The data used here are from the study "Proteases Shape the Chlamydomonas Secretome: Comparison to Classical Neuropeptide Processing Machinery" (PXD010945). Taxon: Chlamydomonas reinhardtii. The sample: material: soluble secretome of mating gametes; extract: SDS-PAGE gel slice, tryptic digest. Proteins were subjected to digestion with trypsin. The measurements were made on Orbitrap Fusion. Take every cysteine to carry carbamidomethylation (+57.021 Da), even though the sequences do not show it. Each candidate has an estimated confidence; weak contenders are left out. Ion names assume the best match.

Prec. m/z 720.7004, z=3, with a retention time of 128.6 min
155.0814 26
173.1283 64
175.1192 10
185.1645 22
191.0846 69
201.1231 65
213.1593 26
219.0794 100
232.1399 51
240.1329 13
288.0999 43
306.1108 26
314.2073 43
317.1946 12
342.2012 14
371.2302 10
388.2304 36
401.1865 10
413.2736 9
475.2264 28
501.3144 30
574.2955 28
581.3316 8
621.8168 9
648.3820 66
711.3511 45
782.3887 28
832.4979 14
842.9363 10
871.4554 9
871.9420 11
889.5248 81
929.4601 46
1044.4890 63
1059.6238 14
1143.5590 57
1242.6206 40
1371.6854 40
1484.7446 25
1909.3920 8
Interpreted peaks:
- b2-CH4SO+, 155.0814
- internal-SI-CO, 173.1283
- y1+, 175.1192
- internal-VL-CO, 185.1645
- a2+, 191.0846
- internal-SI, 201.1231
- internal-VL, 213.1593
- b2+, 219.0794
- y2+, 232.1399
- b3-H2O+, 288.0999
- b3+, 306.1108
- internal-TVL, 314.2073
- internal-VLE, 342.2012
- internal-IGTV, 371.2302
- b4-H2O+, 401.1865
- y4+, 475.2264
- y5+, 574.2955
- y11++, 621.8168
- y6+, 711.3511
- y7+, 782.3887
- y15++, 842.9363
- y16++, 871.4554
- y8+, 929.4601
- y9+, 1044.4890
- y10+, 1143.5590
- y11+, 1242.6206
- y12+, 1371.6854
- y13+, 1484.7446
Plausible peptides: {"M(ox)ASIGTVLEVVDFAHVQDGR": "90%"}
Modifications: oxidation on M1 | Chemical formula: C93H150N26O31S | Precursor mass error: +5.2 ppm | Share of listed intensity explained: 77% | Backbone bonds with an ion: 16 of 19 | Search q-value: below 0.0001 | Taxon: Chlamydomonas reinhardtii | Precursor neutral mass: 2159.079 Da | Residues the ladder does not order: M1-A2, T6-V7, Q17-D18